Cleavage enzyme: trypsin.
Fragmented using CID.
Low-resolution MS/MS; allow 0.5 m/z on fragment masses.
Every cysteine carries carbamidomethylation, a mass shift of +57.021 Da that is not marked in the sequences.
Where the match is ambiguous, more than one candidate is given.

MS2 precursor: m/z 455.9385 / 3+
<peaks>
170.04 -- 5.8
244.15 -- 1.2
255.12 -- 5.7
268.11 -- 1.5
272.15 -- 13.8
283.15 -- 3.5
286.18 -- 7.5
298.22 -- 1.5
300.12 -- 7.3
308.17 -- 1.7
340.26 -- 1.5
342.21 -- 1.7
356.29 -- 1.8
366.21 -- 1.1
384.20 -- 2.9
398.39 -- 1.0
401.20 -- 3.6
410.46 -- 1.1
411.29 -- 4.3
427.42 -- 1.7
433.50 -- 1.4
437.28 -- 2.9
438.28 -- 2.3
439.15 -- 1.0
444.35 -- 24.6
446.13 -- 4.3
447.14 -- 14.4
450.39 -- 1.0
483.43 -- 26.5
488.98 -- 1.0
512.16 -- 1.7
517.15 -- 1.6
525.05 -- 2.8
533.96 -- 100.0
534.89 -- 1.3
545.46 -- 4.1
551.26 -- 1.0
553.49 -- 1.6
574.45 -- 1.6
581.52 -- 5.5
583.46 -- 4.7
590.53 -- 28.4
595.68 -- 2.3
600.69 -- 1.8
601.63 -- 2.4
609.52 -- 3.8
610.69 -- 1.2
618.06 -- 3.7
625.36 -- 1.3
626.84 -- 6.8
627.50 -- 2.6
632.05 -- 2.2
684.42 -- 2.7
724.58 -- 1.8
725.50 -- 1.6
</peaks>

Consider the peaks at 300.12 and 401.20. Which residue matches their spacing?
That is a gap of 101.08, so it matches threonine (T) (residue mass 101.05).

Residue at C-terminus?
K (lysine).

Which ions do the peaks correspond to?
483.43 y9^2+, 533.96 y10^2+, 590.53 y11^2+, 300.12 b2, 401.20 b3, 411.29 y4-H2O, 272.15 a2

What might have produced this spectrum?
WITPLGRLGQPK
Assignment confidence: almost certain

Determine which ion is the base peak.
The peak at m/z 533.96 comes from y10^2+, that is, the last 10 residues (TPLGRLGQPK), charge 2+.

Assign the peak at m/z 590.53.
At m/z 590.53: y11^2+, corresponding to the last 11 residues (ITPLGRLGQPK), charge 2+.

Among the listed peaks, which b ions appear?
b2 and b3.

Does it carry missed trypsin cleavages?
No cut occurred after R7, so the count is 1.